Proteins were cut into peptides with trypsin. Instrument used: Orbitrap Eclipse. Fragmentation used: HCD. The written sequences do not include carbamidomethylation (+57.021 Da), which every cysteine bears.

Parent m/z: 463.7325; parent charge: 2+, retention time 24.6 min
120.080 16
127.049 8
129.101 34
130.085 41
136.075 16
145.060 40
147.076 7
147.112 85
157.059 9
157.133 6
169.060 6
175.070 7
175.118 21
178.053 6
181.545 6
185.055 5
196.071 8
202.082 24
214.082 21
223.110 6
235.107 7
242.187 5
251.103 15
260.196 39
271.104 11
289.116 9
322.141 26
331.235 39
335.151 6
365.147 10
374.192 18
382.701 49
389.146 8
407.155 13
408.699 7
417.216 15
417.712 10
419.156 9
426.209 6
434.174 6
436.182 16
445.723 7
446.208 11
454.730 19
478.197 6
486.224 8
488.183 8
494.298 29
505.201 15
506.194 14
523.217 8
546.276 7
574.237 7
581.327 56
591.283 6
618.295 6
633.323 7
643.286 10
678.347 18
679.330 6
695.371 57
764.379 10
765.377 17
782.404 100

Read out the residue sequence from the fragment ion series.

The precursor, m/z 463.7325 with charge state 2+, has neutral mass 925.450 Da.

y ions, from the C-terminus, starting at water plus a proton (19.018):
y1 147.112: +128.094 = K
y2 260.196: +113.084 = L/I
y3 331.235: +71.039 = A
y4 494.298: +163.063 = Y
y5 581.327: +87.029 = S
y6 695.371: +114.044 = N
y7 782.404: +87.033 = S
Beyond the last y ion, up to the whole peptide (MH+): 144.05 = a gap that fits G + S (order open)

These singly charged ions give only part of the sequence: {144.05}SNSYALK. L is written for L/I.

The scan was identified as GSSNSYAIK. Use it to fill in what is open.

Gap 144.05 -> GS (144.053)
Its calculated mass is 925.451 Da, and the precursor gives 925.450.

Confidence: 99%
Marked peaks: 782.40 (y7), 147.11 (y1), 695.37 (y6), 581.33 (y5), 382.70 (y7-H2O++), 130.09 (y1-NH3), 145.06 (b2), 260.20 (y2), 331.24 (y3), 129.10 (y1-H2O), 494.30 (y4), 322.14 (int SYA), 202.08 (int SN), 214.08 (b3-H2O), 454.73 (parent-H2O++), 678.35 (y6-NH3), 765.38 (y7-NH3), 136.08 (Y immonium), 436.18 (int NSYA), 251.10 (int SY), 271.10 (int SSN-H2O), 365.15 (int NSY), 289.12 (int SSN), 157.06 (int SS-H2O), 127.05 (b2-H2O), 175.07 (int SS), 147.08 (int SS-CO), 235.11 (int YA), 426.21 (y8-H2O++), 242.19 (y2-H2O)